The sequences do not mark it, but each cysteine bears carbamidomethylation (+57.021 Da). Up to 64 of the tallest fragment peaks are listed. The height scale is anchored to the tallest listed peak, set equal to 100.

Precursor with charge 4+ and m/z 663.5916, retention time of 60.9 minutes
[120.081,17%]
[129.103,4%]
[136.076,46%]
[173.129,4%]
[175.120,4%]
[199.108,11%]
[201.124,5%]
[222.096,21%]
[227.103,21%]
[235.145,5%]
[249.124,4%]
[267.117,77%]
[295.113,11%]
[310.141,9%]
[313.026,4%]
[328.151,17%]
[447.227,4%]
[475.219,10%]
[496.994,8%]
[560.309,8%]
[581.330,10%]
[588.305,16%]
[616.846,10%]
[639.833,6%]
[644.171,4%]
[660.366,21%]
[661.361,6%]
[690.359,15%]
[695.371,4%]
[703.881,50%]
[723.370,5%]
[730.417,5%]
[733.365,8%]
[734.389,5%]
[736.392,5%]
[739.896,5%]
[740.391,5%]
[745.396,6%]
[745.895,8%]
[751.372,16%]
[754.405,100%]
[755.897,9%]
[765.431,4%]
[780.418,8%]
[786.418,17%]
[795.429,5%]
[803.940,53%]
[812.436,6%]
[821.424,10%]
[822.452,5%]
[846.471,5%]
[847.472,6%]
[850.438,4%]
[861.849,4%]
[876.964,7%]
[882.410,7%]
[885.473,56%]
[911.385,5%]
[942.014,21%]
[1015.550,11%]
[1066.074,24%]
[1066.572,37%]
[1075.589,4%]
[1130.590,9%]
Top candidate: MYPETFLYVTSSAGIRQAFREGK (almost certain, 99%)
Formula: C120H183N31O35S
Monoisotopic mass: 2650.3214 Da
Mass error: +6.0 ppm
Matched intensity: 80%
Protein match: Dipeptidase 1 (DPEP1, P16444)
Taxon: Homo sapiens
Residues whose order the peaks leave open: M1-Y2, G14-K23
Peak annotations: 120.081: imm(F), 129.103: y1-H2O, 136.076: imm(Y), 173.129: int. VT-CO, 199.108: int. PE-CO, 201.124: int. VT, 227.103: int. PE, 249.124: int. TF, 267.117: a2, 295.113: b2, 310.141: int. PET-H2O, 328.151: int. PET, 475.219: int. PETF, 581.330: y10++, 588.305: int. PETFL, 616.846: y11++, 660.366: y12++, 690.359: y6-NH3, 695.371: y13-NH3++, 703.881: y13++, 745.396: y14-H2O++, 745.895: y14-NH3++, 751.372: int. PETFLY, 754.405: y14++, 786.418: y21+++, 795.429: y15-NH3++, 803.940: y15++, 876.964: y16-NH3++, 882.410: b7, 885.473: y16++, 942.014: y17++, 1015.550: y18++, 1066.074: y19++, 1066.572: y19++ isotope, 1130.590: y20++

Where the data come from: The sample derives from Homo sapiens. Digest: trypsin. The fragments were produced by HCD.